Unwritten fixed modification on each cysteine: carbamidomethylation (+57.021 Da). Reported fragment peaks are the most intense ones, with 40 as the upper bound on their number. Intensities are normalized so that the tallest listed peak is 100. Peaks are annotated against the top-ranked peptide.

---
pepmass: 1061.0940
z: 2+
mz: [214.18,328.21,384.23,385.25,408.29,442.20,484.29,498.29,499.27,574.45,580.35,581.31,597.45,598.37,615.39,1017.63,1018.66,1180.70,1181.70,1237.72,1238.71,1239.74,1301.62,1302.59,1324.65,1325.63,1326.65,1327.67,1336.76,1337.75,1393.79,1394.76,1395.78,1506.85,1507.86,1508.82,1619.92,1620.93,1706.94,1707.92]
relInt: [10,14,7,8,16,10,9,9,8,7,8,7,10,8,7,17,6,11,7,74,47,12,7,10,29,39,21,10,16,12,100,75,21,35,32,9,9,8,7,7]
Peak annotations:
b(2) 214.18
b(3) 328.21
y(4) 408.29
b(5)-18 484.29
y(5) 574.45
b(6)-18 597.45
b(6) 615.39
y(9) 1017.63
y(9) isotope 1018.66
y(10) 1180.70
y(10) isotope 1181.70
y(11) 1237.72
y(11) isotope 1238.71
y(12) 1336.76
y(12) isotope 1337.75
y(13) 1393.79
y(13) isotope 1394.76
y(14) 1506.85
y(14) isotope 1507.86
y(15) 1619.92
y(15) isotope 1620.93
y(16) 1706.94
y(16) isotope 1707.92
Best match: VNNSSLIGVGYTQTLR[+10.0083]PGVK[+8.0142]
Confidence: almost certain, 99%
Calculated mass: 2120.1709 Da | Share of listed intensity explained: 70% | Protein: Non-selective voltage-gated ion channel VDAC2 (VDAC2, P45880) | Residues: 248-267 | Taxon: Homo sapiens | Stretches of unproven order: V1-N2, T12-L15, P17-K20

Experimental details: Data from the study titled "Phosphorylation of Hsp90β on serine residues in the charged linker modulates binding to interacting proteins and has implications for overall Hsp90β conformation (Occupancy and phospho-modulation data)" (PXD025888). Source species: Homo sapiens. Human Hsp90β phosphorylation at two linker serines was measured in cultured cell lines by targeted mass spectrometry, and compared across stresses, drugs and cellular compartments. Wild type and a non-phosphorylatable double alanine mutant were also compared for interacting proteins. The experiment used Orbitrap Fusion as its mass spectrometer. Fragments were measured at unit resolution, so match them within 0.5 m/z.